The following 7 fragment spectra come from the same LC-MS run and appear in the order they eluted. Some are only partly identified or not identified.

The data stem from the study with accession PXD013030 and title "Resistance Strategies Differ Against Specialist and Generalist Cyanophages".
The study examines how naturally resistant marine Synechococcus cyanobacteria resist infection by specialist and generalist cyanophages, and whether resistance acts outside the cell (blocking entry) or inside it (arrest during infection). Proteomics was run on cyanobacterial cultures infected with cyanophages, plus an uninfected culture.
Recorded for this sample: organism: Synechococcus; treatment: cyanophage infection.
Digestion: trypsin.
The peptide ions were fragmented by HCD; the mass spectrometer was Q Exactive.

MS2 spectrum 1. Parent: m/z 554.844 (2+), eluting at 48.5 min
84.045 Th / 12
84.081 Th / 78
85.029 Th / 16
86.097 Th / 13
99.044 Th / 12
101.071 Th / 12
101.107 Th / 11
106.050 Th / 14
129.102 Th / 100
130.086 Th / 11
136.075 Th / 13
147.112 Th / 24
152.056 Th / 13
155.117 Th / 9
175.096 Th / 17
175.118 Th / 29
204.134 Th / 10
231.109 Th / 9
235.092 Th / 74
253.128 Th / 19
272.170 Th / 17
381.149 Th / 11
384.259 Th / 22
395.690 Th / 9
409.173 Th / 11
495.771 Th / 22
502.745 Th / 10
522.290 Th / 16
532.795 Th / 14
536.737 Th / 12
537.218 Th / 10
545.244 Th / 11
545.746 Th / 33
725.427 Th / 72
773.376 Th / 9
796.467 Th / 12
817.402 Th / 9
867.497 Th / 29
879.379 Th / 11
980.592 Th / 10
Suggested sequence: KLAAPPAAK(+57.02)GK
Posterior probability: 0.70
Peak assignments:
mz,ion
129.102,y1-H2O
84.081,immonium K-NH3
725.427,y7
867.497,y9
147.112,y1
384.259,b4
86.097,immonium L/I
796.467,y8
130.086,y1-NH3
101.107,a1
204.134,y2
980.592,y10

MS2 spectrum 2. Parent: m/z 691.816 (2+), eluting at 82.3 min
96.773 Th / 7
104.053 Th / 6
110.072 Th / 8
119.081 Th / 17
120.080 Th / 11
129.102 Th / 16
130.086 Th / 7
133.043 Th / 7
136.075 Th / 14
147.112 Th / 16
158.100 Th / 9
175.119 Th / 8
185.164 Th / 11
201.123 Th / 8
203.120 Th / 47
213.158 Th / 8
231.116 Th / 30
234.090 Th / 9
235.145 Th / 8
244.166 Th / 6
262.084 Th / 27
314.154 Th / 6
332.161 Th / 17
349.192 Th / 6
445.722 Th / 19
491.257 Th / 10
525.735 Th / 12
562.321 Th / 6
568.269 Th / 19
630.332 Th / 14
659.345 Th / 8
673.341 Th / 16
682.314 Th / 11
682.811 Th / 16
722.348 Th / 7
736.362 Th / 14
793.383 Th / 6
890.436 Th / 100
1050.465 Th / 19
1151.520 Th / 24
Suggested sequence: MVTC(+57.02)PAC(+57.02)GTASVK picked at isotope +1
Posterior probability: 0.99
Peak assignments:
mz,ion
890.436,y9
203.120,a2
231.116,b2
262.084,internal TC(+57.02)
1151.520,y11
445.722,y9++
1050.465,y10
332.161,b3
129.102,y1-H2O
682.811,parent-H2O++ M+1
147.112,y1
525.735,y10++
682.314,parent-H2O++
234.090,internal TC(+57.02)-CO
201.123,internal VT
130.086,y1-NH3
722.348,y7
133.043,immonium C(cam)
104.053,immonium M
562.321,y6
793.383,y8
314.154,b3-H2O

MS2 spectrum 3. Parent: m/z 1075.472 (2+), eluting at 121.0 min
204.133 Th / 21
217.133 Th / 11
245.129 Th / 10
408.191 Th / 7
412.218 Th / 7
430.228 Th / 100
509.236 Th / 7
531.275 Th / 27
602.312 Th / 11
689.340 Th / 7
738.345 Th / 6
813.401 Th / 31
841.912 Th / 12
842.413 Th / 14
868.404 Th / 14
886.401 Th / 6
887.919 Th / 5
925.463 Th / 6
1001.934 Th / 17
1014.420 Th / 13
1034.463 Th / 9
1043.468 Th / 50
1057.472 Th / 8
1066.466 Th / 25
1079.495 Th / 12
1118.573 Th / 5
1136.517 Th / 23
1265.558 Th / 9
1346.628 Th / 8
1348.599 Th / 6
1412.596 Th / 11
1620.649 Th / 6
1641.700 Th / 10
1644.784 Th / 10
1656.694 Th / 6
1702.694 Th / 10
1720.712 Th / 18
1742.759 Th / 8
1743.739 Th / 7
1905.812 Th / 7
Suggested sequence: FPYTTQM(+15.99)EGP(+15.99)NYSATPEGK
Posterior probability: 0.50
Peak assignments:
mz,ion
430.228,y4
1043.468,parent-CH4SO++
531.275,y5
1066.466,parent-H2O++
1136.517,y11
204.133,y2
1720.712,b15
1001.934,y18++
1014.420,b8
1079.495,y10
217.133,a2
1412.596,y13
602.312,y6
1702.694,b15-H2O
1641.700,y15
245.129,b2
1265.558,y12
1742.759,y16
689.340,y7
1905.812,y17
412.218,y4-H2O
408.191,b3
509.236,b4
738.345,b6
1348.599,y13-CH4SO

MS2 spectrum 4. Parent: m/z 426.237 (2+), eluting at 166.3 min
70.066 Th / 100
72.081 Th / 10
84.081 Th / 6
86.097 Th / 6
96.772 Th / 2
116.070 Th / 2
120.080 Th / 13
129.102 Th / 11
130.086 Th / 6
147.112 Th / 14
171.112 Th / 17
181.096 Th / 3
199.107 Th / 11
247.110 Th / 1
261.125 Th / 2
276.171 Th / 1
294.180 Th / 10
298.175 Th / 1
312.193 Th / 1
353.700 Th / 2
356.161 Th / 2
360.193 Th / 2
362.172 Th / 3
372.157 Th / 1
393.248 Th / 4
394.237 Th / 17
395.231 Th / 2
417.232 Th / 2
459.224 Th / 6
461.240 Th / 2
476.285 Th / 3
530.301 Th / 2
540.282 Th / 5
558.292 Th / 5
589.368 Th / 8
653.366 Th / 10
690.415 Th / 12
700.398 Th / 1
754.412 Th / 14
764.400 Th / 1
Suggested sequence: PTLM(+15.99)VFK
Posterior probability: 0.99
Peak assignments:
mz,ion
70.066,immonium P
394.237,parent-CH4SO++
171.112,a2
754.412,y6
147.112,y1
120.080,immonium F
690.415,y6-CH4SO
199.107,b2
129.102,y1-H2O
653.366,y5
294.180,y2
72.081,immonium V
589.368,y5-CH4SO
130.086,y1-NH3
86.097,immonium L/I
84.081,immonium K-NH3
459.224,b4
558.292,b5
540.282,y4
393.248,y3
181.096,b2-H2O
362.172,internal TLM(+15.99)
476.285,y4-CH4SO
261.125,internal LM(+15.99)
461.240,internal TLM(+15.99)V
360.193,internal LM(+15.99)V
530.301,a5
417.232,parent-H2O++
247.110,internal M(+15.99)V
312.193,b3
276.171,y2-H2O

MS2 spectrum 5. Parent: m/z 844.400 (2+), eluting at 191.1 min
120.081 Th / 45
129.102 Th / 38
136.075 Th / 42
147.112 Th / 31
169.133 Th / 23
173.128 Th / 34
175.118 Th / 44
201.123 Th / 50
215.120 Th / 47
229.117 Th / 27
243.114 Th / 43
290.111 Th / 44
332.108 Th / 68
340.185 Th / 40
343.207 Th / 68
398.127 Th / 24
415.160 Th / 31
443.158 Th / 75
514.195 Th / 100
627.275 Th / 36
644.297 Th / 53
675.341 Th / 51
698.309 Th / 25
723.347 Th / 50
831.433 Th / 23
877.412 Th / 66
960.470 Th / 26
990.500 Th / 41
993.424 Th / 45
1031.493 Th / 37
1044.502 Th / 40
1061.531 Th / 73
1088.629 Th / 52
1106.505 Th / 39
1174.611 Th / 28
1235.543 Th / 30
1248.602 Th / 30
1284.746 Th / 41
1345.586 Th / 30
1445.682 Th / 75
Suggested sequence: not identified

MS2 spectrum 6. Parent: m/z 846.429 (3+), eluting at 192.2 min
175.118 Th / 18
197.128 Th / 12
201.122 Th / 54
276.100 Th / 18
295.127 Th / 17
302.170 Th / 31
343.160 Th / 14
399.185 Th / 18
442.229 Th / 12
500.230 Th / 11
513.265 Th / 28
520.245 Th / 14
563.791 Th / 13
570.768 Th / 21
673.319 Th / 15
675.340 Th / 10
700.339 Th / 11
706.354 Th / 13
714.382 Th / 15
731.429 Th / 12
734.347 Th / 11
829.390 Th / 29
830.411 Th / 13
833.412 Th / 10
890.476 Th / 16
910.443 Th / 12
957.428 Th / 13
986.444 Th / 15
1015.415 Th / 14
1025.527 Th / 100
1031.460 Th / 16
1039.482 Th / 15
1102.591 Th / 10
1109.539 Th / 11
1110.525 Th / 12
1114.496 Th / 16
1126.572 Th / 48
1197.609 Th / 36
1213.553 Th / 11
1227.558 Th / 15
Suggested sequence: TVTPVSDPC(+57.02)VGNLATPVN(+0.98)SGYFIK
Posterior probability: 0.85
Peak assignments:
mz,ion
1025.527,y9
201.122,b2
1126.572,y10
1197.609,y11
302.170,b3
513.265,y9++
399.185,internal PVSD
1227.558,b12
714.382,y6
563.791,y10++
957.428,b9
197.128,internal PV
910.443,y17-H2O++
1109.539,y10-NH3
700.339,b7

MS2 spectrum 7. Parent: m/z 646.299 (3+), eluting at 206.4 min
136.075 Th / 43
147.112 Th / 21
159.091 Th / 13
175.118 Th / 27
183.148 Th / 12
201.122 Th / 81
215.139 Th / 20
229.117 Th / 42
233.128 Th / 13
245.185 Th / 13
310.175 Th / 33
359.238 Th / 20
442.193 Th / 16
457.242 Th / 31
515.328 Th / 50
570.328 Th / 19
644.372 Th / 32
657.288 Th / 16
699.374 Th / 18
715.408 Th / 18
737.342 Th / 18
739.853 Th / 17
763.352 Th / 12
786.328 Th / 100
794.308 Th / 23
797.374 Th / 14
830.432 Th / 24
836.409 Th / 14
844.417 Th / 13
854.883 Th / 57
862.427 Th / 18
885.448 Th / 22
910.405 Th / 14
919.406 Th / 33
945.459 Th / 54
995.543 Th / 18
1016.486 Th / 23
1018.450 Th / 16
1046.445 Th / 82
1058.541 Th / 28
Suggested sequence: VEDDYNK(+57.02)MWEIFYK
Posterior probability: 0.70
Peak assignments:
mz,ion
201.122,a2
854.883,y12++
136.075,immonium Y
229.117,b2
310.175,y2
919.406,y13++
457.242,y3
1016.486,y7
885.448,y6
147.112,y1
570.328,y4
699.374,y5
739.853,y10++
910.405,y13-H2O++
797.374,y11++
159.091,immonium W